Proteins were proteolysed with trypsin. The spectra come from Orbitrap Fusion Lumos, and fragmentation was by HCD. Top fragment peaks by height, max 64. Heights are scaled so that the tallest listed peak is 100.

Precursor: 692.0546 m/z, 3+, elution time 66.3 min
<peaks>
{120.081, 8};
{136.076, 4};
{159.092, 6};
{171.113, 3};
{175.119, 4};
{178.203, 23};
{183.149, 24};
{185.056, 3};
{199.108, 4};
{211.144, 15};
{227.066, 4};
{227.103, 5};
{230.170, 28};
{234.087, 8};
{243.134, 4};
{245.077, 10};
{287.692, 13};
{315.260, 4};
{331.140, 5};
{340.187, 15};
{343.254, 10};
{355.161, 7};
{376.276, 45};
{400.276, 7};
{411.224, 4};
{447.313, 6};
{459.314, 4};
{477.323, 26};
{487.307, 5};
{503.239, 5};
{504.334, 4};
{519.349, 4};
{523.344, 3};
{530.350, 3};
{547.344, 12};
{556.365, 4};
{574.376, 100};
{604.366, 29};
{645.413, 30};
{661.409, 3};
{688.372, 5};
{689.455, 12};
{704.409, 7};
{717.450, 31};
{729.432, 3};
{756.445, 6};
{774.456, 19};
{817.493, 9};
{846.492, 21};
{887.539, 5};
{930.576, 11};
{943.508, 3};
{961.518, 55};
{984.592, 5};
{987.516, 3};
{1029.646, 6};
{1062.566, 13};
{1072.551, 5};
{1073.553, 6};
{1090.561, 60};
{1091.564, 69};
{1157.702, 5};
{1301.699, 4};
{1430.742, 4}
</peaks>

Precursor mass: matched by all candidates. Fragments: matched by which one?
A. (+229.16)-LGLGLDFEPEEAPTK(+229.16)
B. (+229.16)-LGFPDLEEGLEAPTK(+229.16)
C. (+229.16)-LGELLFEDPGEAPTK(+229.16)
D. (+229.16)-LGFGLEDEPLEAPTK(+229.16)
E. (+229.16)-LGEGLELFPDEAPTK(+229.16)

Choose D, (+229.16)-LGFGLEDEPLEAPTK(+229.16). How many b and y ions match? 8 for A, 11 for B, 8 for C, 16 for D and 9 for E.

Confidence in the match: confident, 99%
Ions assigned: y1 376.28, y2 477.32, y3 574.38, y3²⁺ 287.69, y4 645.41, y5 774.46, y6 887.54, y7 984.59, b1 343.25, b2 400.28, b3 547.34, b4 604.37, b5 717.45, b6 846.49, b7 961.52, b8 1090.56, y2-H2O 459.31, y3-H2O 556.37, y5-H2O 756.45, b7-H2O 943.51, b8-H2O 1072.55, a1 315.26, a3 519.35, a5 689.46, a8 1062.57, GL internal 171.11, PL-CO internal 183.15, PT internal 199.11, PL internal 211.14, ED-H2O internal 227.07, EP internal 227.10, LE internal 243.13, ED internal 245.08, EPL internal 340.19, PLEA internal 411.22, imm F 120.08, whole tag 230.17, b8-H2O+i 1073.55, b8+i 1091.56